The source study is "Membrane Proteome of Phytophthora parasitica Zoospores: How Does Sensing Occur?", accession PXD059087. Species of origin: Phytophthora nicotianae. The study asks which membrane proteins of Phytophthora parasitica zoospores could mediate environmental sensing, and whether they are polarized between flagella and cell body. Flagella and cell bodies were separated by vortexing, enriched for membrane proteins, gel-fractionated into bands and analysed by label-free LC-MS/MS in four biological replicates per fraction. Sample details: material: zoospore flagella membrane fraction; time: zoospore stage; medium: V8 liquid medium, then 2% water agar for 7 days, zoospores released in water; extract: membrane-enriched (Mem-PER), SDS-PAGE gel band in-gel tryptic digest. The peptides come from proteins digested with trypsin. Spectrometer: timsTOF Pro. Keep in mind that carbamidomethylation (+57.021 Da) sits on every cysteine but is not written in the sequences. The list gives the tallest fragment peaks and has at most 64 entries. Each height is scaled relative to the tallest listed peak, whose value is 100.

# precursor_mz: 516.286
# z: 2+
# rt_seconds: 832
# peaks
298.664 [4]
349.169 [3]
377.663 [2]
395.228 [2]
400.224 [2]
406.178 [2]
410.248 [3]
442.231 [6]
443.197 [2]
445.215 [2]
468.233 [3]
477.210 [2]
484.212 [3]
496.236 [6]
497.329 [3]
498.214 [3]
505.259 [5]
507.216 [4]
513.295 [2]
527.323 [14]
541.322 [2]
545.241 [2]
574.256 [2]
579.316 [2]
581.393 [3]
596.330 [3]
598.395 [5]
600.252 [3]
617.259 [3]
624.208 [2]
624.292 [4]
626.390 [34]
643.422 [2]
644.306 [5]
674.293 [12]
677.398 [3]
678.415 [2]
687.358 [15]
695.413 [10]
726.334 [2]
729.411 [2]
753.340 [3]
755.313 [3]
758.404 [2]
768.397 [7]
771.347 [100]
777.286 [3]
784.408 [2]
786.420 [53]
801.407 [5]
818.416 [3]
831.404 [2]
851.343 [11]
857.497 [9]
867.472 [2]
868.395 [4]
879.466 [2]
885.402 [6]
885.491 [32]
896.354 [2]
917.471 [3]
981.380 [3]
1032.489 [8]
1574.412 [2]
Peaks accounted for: 406.178 [y3], 527.323 [b5], 598.395 [a6], 626.390 [b6], 786.420 [b7], 857.497 [a8], 867.472 [b8-H2O], 885.491 [b8]
Best hit: LKGEVVCVQ
Match confidence: 0.95
PTMs: only the fixed ones
Molecular formula: C44H78N12O14S
Calculated mass: 1030.5481 Da
Bonds covered: 4 of 8
Peptide ends: one end was not made by the enzyme